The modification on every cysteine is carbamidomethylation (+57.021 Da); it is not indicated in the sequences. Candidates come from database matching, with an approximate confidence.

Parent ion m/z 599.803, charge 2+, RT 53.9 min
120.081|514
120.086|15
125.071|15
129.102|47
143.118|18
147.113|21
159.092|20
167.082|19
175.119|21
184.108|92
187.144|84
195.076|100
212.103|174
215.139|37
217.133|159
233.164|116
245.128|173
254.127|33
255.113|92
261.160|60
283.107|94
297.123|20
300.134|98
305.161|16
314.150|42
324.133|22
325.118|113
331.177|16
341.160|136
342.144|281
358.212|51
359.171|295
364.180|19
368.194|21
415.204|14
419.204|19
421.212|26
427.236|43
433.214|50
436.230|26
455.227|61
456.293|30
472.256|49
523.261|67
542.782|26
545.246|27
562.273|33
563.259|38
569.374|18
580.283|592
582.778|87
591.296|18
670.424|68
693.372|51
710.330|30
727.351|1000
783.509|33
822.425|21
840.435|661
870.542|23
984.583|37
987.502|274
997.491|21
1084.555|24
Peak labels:
m/z 120.081: imm F
m/z 184.108: a(2)
m/z 195.076: b(2)-NH3
m/z 212.103: b(2)
m/z 217.133: internal PF-CO
m/z 233.164: internal FL-CO
m/z 245.128: internal PF
m/z 261.160: internal FL
m/z 305.161: y(2)-NH3
m/z 331.177: a(3)
m/z 341.160: b(3)-H2O
m/z 342.144: b(3)-NH3
m/z 358.212: internal PFL
m/z 359.171: b(3)
m/z 364.180: y(6)++
m/z 415.204: internal GSNR
m/z 419.204: y(3)-NH3
m/z 436.230: y(3)
m/z 455.227: b(4)-NH3
m/z 472.256: b(4)
m/z 523.261: y(4)
m/z 542.782: y(9)++
m/z 562.273: y(5)-H2O
m/z 563.259: y(5)-NH3
m/z 580.283: y(5)
m/z 591.296: p-NH3++
m/z 710.330: y(6)-NH3
m/z 727.351: y(6)
m/z 822.425: y(7)-H2O
m/z 840.435: y(7)
m/z 987.502: y(8)
m/z 1084.555: y(9)
Hits:
  NPFLFGSNRF 99%
Molecular formula: C57H79N15O14 | Calculated monoisotopic mass: 1197.5931 Da | Bond coverage: 7 of 9 | Neutral mass: 1197.591 Da | Cleavage: one end was not made by the enzyme | Residues the ladder does not order: N8-F10

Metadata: Experimental condition: organism: Glycine max; material: soybean protein isolate; extract: alkaline extraction, acid precipitation, soluble at pH 7.2, ultrafiltration 3 kDa. Digest: trypsin. How were the spectra acquired? On Orbitrap Exploris 480, using HCD.